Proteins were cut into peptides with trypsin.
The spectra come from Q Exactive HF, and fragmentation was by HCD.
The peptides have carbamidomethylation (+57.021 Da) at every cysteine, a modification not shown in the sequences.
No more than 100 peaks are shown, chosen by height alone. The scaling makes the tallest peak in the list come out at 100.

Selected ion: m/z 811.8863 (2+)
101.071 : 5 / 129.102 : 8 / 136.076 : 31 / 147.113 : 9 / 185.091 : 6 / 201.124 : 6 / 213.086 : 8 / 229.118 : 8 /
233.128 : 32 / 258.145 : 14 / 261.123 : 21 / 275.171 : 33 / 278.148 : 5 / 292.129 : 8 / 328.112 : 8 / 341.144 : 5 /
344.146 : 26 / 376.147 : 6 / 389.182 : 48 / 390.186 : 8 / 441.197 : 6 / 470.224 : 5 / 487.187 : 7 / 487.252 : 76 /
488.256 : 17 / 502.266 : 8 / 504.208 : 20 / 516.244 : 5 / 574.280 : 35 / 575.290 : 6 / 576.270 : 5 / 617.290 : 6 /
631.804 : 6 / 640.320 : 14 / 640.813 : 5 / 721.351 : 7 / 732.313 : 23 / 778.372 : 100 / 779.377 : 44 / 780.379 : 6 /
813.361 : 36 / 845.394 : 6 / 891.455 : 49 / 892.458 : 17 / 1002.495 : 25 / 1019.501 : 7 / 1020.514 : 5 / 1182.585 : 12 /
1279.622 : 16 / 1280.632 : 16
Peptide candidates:
* IDDPYQIGFSPDQK (99%)
Molecular formula: C73H107N17O25 | Precursor mass error: -2.7 ppm | Share of listed intensity explained: 91% | Bonds covered: 11 of 13 | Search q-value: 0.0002 | Neutral mass: 1621.758 Da
Marked peaks:
147.113	y1
275.171	y2
487.252	y4
574.280	y5
721.351	y6
778.372	y7
891.455	y8
1019.501	y9
1182.585	y10
1279.622	y11
640.320	y11++
229.118	b2
344.146	b3
441.197	b4
732.313	b6
845.394	b7
129.102	y1-H2O
258.145	y2-NH3
470.224	y4-NH3
1002.495	y9-NH3
631.804	y11-NH3++
201.124	a2
185.091	int(SP)
213.086	int(DP)
233.128	int(PY-CO)
261.123	int(PY)
292.129	int(YQ)
328.112	int(DDP)
341.144	int(PDQ)
376.147	int(DPY)
389.182	int(PYQ)
502.266	int(PYQI)
504.208	int(DPYQ)
101.071	immonium Q
136.076	immonium Y
390.186	int(PYQ) isotope
488.256	y4 isotope
779.377	y7 isotope
780.379	y7 2nd isotope
892.458	y8 isotope
1280.632	y11 isotope